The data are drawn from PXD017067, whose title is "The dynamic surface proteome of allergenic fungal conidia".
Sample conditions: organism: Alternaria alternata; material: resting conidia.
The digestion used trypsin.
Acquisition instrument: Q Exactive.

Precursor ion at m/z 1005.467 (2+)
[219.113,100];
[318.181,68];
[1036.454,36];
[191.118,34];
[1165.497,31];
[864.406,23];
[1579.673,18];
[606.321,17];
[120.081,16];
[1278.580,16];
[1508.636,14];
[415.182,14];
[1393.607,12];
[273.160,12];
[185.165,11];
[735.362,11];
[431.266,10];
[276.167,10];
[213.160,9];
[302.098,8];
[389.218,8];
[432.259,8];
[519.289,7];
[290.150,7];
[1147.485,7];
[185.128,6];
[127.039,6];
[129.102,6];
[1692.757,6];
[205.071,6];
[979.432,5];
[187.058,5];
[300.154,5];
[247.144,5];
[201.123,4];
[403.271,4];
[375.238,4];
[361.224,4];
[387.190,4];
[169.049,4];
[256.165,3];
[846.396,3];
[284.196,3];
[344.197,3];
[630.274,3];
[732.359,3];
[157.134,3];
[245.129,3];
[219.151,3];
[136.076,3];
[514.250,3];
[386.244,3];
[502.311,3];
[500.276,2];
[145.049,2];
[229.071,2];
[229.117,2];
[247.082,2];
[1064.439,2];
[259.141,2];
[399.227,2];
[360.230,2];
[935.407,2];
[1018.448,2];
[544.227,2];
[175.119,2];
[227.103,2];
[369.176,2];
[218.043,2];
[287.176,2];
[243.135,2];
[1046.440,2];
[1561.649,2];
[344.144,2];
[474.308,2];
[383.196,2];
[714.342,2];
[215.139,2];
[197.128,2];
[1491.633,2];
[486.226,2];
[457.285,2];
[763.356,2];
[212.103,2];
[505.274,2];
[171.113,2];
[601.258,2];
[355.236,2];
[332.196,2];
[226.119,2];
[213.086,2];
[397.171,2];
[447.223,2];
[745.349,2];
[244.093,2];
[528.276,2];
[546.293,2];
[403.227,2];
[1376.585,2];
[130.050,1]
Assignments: y2 = 276.167 | y3 = 375.238 | y4 = 432.259 | y5 = 519.289 | y6 = 606.321 | y7 = 735.362 | y8 = 864.406 | y9 = 979.432 | y10 = 1036.454 | y11 = 1165.497 | y12 = 1278.580 | y13 = 1393.607 | y14 = 1508.636 | y15 = 1579.673 | y16 = 1692.757 | b2 = 219.113 | b3 = 318.181 | b4 = 431.266 | b7 = 732.359 | y2-NH3 = 259.141 | y8-H2O = 846.396 | y10-H2O = 1018.448 | y11-H2O = 1147.485 | y13-NH3 = 1376.585 | y15-H2O = 1561.649 | b7-H2O = 714.342 | a2 = 191.118 | a4 = 403.271 | int. IA-CO = 157.134 | int. IA = 185.128 | int. VI-CO = 185.165 | int. DI-CO = 201.123 | int. VI = 213.160 | int. IE-CO = 215.139 | int. FV-CO = 219.151 | int. DI = 229.117 | int. IE = 243.135 | int. FV = 247.144 | int. VIA = 284.196 | int. IAD = 300.154 | int. ADD = 302.098 | int. DDI = 344.144 | int. FVI = 360.230 | int. VIAD = 399.227 | int. IADD = 415.182 | immonium F = 120.081
Best match: AFVIADDIEGDEESSGVRT (firm, 99%)
Elemental formula: C84H132N22O35; Intensity explained: 79%; Bond coverage: 16 of 18; Measured neutral mass: 2008.919 Da